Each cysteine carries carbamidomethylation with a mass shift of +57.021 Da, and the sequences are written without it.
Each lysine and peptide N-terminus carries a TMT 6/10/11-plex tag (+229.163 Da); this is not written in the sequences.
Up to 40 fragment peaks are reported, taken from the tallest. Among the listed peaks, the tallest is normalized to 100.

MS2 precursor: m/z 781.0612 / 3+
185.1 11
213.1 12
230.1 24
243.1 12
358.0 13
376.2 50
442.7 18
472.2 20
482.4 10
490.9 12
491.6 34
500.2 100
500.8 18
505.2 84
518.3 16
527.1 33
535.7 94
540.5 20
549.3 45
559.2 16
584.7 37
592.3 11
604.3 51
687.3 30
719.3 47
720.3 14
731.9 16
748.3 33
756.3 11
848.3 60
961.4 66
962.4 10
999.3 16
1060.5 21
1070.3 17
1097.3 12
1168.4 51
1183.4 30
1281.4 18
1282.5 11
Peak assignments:
* 376.2 = y1+ +K
* 505.2 = y2+ +E
* 604.3 = y3+ +V
* 719.3 = y4+ +D
* 848.3 = y5+ +E
* 961.4 = y6+ +L
* 1060.5 = y7+ +V
* 472.2 = b2+ +NQ
* 559.2 = b3+ +S
* 687.3 = b4+ +Q
* 491.6 = b6++ +S[Phospho]Q
* 1097.3 = b7+ +D
* 549.3 = b7++
* 1168.4 = b8+ +A
* 584.7 = b8++
* 1281.4 = b9+ +L
* 756.3 = b5-H3PO4+
* 442.7 = b6-H3PO4++
* 1070.3 = b8-H3PO4+
* 535.7 = b8-H3PO4++
* 1183.4 = b9-H3PO4+
* 592.3 = b9-H3PO4++
* 999.3 = b7-H3PO4+ or y15++
* 748.3 = prec-H3PO4+++
* 720.3 = y4+ isotope
* 962.4 = y6+ isotope
* 1282.5 = b9+ isotope
Top hit: NQSQS[Phospho]QDALVLEDVEK, 0.98
Modified residues: phosphorylation on S5
Theoretical neutral mass: 2340.1616 Da
Share of listed intensity explained: 75%
Bond coverage: 13 of 15
Protein: ATP-binding cassette sub-family C member 2 (ABCC2, Q92887)
Organism: Homo sapiens
Residues the ladder does not order: N1-Q2, S5-Q6

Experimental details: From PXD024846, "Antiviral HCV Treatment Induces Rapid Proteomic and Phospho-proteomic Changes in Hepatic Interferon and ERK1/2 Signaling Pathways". The sample under study is from Homo sapiens. The sample: material: liver biopsy; clinical group: chronic hepatitis C virus infection; treatment: before and after direct-acting antiviral therapy mixed in TMT plex. Recorded on Orbitrap Fusion. Fragment m/z values are accurate only to about 0.5.